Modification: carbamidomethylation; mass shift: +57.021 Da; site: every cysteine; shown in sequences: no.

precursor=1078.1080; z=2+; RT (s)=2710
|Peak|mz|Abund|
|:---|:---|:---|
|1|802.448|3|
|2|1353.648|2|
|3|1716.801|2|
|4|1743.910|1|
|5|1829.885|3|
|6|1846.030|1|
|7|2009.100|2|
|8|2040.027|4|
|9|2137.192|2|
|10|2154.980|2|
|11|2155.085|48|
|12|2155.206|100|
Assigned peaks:
m/z 802.448: b14++
m/z 1846.030: b16 +EI
m/z 2009.100: b17 +Y
m/z 2155.206: precursor
Peptide candidates:
#1 ILALHEQLLKDESLEIYK 60%
Precursor neutral mass: 2154.201 Da

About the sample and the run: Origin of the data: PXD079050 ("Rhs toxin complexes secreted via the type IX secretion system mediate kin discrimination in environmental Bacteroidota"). In terms of species, the sample is from Chryseobacterium nematophagum. Protease: trypsin. Which instrument? timsTOF HT.